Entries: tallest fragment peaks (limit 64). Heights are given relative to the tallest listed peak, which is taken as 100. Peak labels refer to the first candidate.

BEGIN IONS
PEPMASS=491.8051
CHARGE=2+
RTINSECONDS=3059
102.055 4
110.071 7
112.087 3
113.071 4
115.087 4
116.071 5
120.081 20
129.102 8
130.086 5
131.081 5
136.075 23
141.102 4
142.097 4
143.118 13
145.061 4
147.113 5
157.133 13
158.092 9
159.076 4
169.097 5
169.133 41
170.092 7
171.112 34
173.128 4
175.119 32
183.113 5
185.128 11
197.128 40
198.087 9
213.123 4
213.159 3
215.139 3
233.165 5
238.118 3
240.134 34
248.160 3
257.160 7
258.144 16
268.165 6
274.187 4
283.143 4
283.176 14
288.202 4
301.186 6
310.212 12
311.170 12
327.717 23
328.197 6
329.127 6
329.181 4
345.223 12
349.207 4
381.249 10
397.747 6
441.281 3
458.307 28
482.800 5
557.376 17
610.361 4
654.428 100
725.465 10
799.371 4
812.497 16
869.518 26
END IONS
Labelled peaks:
175.119,y1
274.187,y2
345.223,y3
458.307,y4
557.376,y5
654.428,y6
327.717,y6 2+
725.465,y7
812.497,y8
869.518,y9
171.112,b2
258.144,b3
329.181,b4
158.092,y1-NH3
257.160,y2-NH3
328.197,y3-NH3
441.281,y4-NH3
397.747,y8-H2O 2+
240.134,b3-H2O
311.170,b4-H2O
143.118,a2
301.186,a4
482.800,precursor-H2O 2+
131.081,int(SA-CO)
141.102,int(AP-CO)
145.061,int(GS)
157.133,int(IA-CO)
159.076,int(SA)
169.097,int(AP)
169.133,int(PV-CO)
185.128,int(IA)
197.128,int(PV)
213.159,int(VI)
268.165,int(APV)
310.212,int(PVI)
381.249,int(APVI)
112.087,immonium R-NH3
Peptide: LGSAPVIAVR
Match confidence: 99%
Modified residues: none
Chemical formula: C44H79N13O12
Calculated monoisotopic mass: 981.5971 Da
Cleavages seen: 9 of 9
Taxon: Brugia malayi
Precursor neutral mass: 981.596 Da
Order not fixed by the main ion series: none

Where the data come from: Sample source (organism): Brugia malayi. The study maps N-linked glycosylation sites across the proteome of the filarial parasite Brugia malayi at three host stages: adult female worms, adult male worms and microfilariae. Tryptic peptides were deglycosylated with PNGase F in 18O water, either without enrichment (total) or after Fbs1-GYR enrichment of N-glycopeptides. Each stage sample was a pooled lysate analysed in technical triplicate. Experimental condition: material: microfilariae; time: microfilariae; treatment: PNGase F deglycosylation in 18O water; extract: total tryptic peptides (no enrichment). The sample was digested using trypsin. Setup: Q Exactive, HCD.